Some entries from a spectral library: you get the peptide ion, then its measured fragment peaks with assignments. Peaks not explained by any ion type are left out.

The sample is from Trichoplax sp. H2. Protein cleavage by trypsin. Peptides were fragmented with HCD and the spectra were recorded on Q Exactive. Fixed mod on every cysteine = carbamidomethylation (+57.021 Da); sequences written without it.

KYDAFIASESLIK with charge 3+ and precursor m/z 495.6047
120.081 100 immonium F
129.102 29 y1-18
130.086 17 y1-17
136.075 23 immonium Y
147.112 27 y1
187.144 18 y3^2
260.196 19 y2
460.313 6 y4
597.303 6 a5
625.297 26 b5
676.381 18 y6
738.375 14 b6
747.418 20 y7
P(correct): 0.99

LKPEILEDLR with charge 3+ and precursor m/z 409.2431
86.097 100 immonium L/I
102.055 9 immonium E
158.092 2 y1-17
175.119 18 y1
199.107 8 int(PE-28)
215.139 5 int(EI-28)
227.102 26 int(PE)
242.186 4 b2
243.133 3 int(EI)
271.176 4 y2-17
288.202 77 y2
340.187 15 int(PEI)
403.229 16 y3
451.255 2 b4-17
468.280 8 b4
514.261 5 y4-18
532.272 25 y4
564.336 5 b5-17
581.366 4 b5
645.356 13 y5
758.433 4 y6
887.476 3 y7
P(correct): 0.98

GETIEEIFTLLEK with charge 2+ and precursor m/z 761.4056
120.081 100 immonium F
129.102 79 y1-18
130.086 25 y1-17
147.113 13 y1
159.076 12 a2
187.071 45 b2
187.144 67 int(TI-28)
197.128 12 int(TI-18)
215.138 45 int(TI)
243.133 12 int(IE)
270.108 47 b3-18
276.154 11 y2
288.119 64 b3
383.191 11 b4-18
389.237 12 y3
603.374 9 y5
750.437 33 y6
863.517 11 y7
992.555 34 y8
1121.616 72 y9
P(correct): 0.99